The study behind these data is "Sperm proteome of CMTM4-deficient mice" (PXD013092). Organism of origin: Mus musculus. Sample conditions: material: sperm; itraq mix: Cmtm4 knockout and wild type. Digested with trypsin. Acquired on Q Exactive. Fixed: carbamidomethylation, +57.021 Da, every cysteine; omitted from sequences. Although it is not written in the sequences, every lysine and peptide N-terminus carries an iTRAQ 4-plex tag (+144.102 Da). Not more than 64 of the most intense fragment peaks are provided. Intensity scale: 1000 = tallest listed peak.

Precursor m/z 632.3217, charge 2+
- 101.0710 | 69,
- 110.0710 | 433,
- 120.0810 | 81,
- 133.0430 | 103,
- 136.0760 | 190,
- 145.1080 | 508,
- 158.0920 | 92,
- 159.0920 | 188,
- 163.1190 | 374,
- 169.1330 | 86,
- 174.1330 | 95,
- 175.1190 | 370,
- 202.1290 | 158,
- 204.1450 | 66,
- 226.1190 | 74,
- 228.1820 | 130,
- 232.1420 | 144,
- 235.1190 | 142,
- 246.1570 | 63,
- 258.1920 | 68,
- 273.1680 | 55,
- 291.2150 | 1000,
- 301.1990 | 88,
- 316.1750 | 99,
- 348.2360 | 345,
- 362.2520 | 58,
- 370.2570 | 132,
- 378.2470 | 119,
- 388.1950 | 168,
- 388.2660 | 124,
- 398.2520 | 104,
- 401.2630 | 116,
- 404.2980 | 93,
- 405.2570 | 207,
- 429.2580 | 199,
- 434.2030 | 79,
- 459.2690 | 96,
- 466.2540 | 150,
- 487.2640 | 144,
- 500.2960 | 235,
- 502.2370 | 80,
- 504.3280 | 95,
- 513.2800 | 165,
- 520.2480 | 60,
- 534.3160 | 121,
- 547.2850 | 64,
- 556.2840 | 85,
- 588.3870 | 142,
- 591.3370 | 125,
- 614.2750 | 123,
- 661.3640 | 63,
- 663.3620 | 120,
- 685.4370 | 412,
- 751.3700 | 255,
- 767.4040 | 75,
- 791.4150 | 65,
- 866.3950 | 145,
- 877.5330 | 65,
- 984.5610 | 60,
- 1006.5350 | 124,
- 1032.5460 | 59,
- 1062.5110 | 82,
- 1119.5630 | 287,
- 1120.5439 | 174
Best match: GPVDCGWGK
Posterior probability: 99%
Modified residues: only the fixed ones
Chemical formula: C50[13C]6H86N14[15N]2O15S
Monoisotopic mass: 1262.6321 Da
Share of listed intensity explained: 34%
Bond coverage: 7 of 8
Organism: Mus musculus
Neutral mass: 1262.629 Da
Residues the ladder does not order: P2-V3
Ion assignments:
y1+: 291.2150
intact tag: 145.1080
y2+: 348.2360
y5+: 751.3700
imm W: 159.0920
b4+: 513.2800
b1+: 202.1290
y6+: 866.3950
a3+: 370.2570
y4+: 591.3370
y3+: 534.3160
b3+: 398.2520
imm C(cam): 133.0430
y8+: 1062.5110